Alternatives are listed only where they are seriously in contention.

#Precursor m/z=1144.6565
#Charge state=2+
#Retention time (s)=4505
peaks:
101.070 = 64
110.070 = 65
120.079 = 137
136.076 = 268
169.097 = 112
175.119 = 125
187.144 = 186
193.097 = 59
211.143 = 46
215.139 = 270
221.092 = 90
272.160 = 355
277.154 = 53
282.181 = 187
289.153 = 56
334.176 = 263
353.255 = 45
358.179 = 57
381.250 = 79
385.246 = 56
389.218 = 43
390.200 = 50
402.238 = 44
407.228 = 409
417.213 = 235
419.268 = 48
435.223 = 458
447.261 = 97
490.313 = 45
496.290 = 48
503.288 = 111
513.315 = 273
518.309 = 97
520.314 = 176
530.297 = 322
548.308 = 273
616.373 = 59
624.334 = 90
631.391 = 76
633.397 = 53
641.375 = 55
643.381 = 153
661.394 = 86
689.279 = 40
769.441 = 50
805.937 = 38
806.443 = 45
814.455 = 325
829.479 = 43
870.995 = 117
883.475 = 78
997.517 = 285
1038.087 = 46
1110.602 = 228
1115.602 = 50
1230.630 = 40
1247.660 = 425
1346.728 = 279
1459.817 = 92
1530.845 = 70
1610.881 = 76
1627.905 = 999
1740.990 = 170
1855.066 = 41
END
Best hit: TLGYILPAIVHINNQQPLQR - fairly confident, 90%
Explained intensity: 90%; Residues whose order the peaks leave open: T1-L2, N14-Q15, P17-Q19
Peaks accounted for:
101.07: Imm-Q
110.07: Imm-H
136.08: Imm-Y
169.10: PA internal
175.12: y1
187.14: a2
193.10: GY-CO internal
211.14: LP internal
215.14: b2
221.09: GY internal
272.16: b3
277.15: YI internal
282.18: LPA internal
334.18: LGY internal
381.25: PAIV internal
407.23: a4
417.21: b4-H2O
435.22: b4
447.26: LGYI internal
496.29: y4-NH3
513.32: y4
518.31: PAIVH internal
520.31: a5
530.30: b5-H2O
548.31: b5
624.33: y10²⁺
631.39: PAIVHI internal
633.40: a6
641.38: y5
643.38: b6-H2O
661.39: b6
805.94: y14-NH3²⁺
806.44: y14-NH3²⁺ iso1
814.46: y14²⁺
829.48: b8
871.00: y15²⁺
883.48: y7
997.52: y8
1110.60: y9
1230.63: y10-NH3
1247.66: y10
1346.73: y11
1459.82: y12
1530.85: y13
1610.88: y14-NH3
1627.91: y14
1740.99: y15

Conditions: The material is from Drosophila melanogaster. Digested with trypsin. The mass spectrometer used was Q Exactive, with HCD as the fragmentation method.